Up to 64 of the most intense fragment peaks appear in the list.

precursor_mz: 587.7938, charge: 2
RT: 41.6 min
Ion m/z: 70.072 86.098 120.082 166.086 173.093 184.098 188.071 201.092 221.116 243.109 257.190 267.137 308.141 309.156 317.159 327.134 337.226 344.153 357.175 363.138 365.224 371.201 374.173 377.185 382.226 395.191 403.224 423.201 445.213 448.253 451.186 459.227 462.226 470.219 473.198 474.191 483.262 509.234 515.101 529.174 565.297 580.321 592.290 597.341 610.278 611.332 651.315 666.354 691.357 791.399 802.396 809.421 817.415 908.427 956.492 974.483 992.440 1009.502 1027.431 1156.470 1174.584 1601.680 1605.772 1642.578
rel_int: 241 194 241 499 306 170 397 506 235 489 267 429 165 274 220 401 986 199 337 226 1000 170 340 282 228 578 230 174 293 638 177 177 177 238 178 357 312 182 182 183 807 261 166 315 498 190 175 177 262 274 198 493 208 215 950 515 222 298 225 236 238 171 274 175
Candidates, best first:
1. AEPGPITNQTF - high
PTMs: none
Theoretical neutral mass: 1173.5666 Da
Explained intensity: 31%
Backbone bonds with an ion: 6 of 10
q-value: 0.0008
From protein: Ubiquitin carboxyl-terminal hydrolase 20 (USP20, Q9Y2K6)
Location: 724-734
Residues whose order the peaks leave open: A1-E2, P3-I6
Ions assigned: 166.09 -> y1+, 267.14 -> y2+, 395.19 -> y3+, 509.23 -> y4+, 610.28 -> y5+, 974.48 -> y9+, 565.30 -> b6+, 666.35 -> b7+, 1009.50 -> b10+, 377.19 -> y3-H2O+, 802.40 -> y7-H2O+, 956.49 -> y9-H2O+, 173.09 -> a2+, 344.15 -> internal TNQ, 86.10 -> immonium L/I, 120.08 -> immonium F

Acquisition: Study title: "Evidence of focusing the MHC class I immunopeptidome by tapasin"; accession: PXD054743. Species sampled: Homo sapiens. The study asks whether the peptide-editing chaperone tapasin focuses the MHC class I peptide repertoire toward high-affinity ligands. MHC class I peptides were eluted from 721.220 cells engineered to express tapasin and one of three closely related allomorphs: HLA-B*44:02 (tapasin dependent), HLA-B*44:05 (tapasin independent) or HLA-B*44:05 W147A (tapasin dependent). The peptides of each line were fractionated into pools and analysed by mass spectrometry. Sample details: strain: LCL 721.220; material: B-lymphoblast cell line; genotype: HLA-B*44:05 with tapasin; extract: MHC class I immunoaffinity purified peptides, acid eluted; fraction: 4. Prep note: protease digestion skipped. Tandem mass spectra were obtained on TripleTOF 5600.